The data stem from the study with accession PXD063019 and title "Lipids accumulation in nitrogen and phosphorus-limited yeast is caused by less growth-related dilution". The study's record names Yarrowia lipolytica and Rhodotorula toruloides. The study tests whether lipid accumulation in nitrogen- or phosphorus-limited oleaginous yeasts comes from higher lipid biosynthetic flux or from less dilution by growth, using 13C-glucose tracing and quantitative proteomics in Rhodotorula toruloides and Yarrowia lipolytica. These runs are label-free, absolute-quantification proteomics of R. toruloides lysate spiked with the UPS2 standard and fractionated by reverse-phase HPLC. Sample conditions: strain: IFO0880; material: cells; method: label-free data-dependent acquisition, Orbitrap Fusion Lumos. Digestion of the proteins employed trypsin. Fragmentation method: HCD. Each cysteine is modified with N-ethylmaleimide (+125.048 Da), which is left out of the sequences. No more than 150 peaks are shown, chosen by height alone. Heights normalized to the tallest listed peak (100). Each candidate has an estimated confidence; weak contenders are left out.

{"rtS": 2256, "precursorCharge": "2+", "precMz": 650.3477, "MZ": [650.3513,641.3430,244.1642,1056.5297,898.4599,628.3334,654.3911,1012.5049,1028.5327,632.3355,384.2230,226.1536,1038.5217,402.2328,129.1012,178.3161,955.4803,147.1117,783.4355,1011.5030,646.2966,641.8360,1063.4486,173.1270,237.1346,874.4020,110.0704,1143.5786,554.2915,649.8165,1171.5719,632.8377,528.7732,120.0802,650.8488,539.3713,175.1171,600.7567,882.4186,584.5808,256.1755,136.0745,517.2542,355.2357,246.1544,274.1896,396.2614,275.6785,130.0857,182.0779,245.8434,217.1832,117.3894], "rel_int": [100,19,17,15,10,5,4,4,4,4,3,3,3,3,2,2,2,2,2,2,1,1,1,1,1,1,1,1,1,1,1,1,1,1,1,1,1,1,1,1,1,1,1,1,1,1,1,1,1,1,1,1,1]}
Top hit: RVGLLDEDGTPK
How sure: 0.99
Runners-up: none in contention
Modifications: none | Error: -1.7 ppm | Matched intensity: 42% | Precursor neutral mass: 1298.681 Da | Order not fixed by the main ion series: G3-L4
Labelled peaks: y1 = 147.1117; y2 = 244.1642; y4 = 402.2328; y5 = 517.2542; y6 = 646.2966; y8 = 874.4020; y11 = 1143.5786; b2 = 256.1755; b5 = 539.3713; b6 = 654.3911; b7 = 783.4355; b8 = 898.4599; b9 = 955.4803; b10 = 1056.5297; b10^2+ = 528.7732; y1-H2O = 129.1012; y1-NH3 = 130.0857; y2-H2O = 226.1536; y4-H2O = 384.2230; b10-H2O = 1038.5217; a10 = 1028.5327; parent-H2O^2+ = 641.3430; parent-NH3^2+ = 641.8360